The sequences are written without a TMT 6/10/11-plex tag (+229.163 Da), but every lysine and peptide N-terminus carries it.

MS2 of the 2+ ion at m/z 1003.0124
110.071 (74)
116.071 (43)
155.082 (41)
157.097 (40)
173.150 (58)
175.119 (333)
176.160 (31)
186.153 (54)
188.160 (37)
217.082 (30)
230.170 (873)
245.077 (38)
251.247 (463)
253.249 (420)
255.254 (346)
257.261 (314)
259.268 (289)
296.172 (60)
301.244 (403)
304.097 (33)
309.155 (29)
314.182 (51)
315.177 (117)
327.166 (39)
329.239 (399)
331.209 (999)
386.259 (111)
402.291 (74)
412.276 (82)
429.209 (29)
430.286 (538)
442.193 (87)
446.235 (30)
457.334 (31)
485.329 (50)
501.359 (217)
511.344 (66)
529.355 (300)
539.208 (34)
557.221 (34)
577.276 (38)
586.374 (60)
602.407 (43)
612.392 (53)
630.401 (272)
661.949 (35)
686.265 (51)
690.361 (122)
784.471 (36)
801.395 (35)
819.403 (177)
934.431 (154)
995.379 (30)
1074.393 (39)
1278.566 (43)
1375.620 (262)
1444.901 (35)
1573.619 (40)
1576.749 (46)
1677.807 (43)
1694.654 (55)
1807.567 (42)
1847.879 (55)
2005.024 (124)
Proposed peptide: VTVTPGATDDQ[Deamidated]IMDGVR
ID confidence: 99%
Alternative assignments: none close
PTMs: deamidation on Q11; Formula: C81[13C]4H142N21[15N]O31S; Monoisotopic mass: 2004.0037 Da; Precursor error: +3.3 ppm; Backbone bonds with an ion: 13 of 16; Neutral mass: 2004.010 Da; Stretches of unproven order: A7-D9, G15-V16
Annotated peaks:
110.071 (74) unknown
116.071 (43) unknown
155.082 (41) internal-PG
157.097 (40) internal-GV
173.150 (58) unknown
175.119 (333) y1
176.160 (31) unknown
186.153 (54) unknown
188.160 (37) unknown
217.082 (30) internal-TD
230.170 (873) cleaved tag
245.077 (38) internal-DQ[Deamidated]
251.247 (463) unknown
253.249 (420) unknown
255.254 (346) unknown
257.261 (314) unknown
259.268 (289) unknown
296.172 (60) unknown
301.244 (403) a1
304.097 (33) internal-MDG
309.155 (29) unknown
314.182 (51) y3-17
315.177 (117) unknown
327.166 (39) internal-TPGA
329.239 (399) b1
331.209 (999) y3
386.259 (111) unknown
402.291 (74) a2
412.276 (82) b2-18
429.209 (29) y4-17
430.286 (538) b2
442.193 (87) internal-PGATD
446.235 (30) y4
457.334 (31) unknown
485.329 (50) unknown
501.359 (217) a3
511.344 (66) b3-18
529.355 (300) b3
539.208 (34) unknown
557.221 (34) internal-PGATDD
577.276 (38) y5
586.374 (60) unknown
602.407 (43) a4
612.392 (53) b4-18
630.401 (272) b4
661.949 (35) unknown
686.265 (51) unknown
690.361 (122) y6
784.471 (36) b6
801.395 (35) y7-18
819.403 (177) y7
934.431 (154) y8
995.379 (30) unknown
1074.393 (39) unknown
1278.566 (43) y12
1375.620 (262) y13
1444.901 (35) unknown
1573.619 (40) unknown
1576.749 (46) unknown
1677.807 (43) unknown
1694.654 (55) unknown
1807.567 (42) unknown
1847.879 (55) unknown
2005.024 (124) precursor

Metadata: The origin of the sample is Lathyrus oleraceus subsp. oleraceus. Sample details: material: seed protein isolate. Digested with trypsin. Instrument for these spectra: Q Exactive.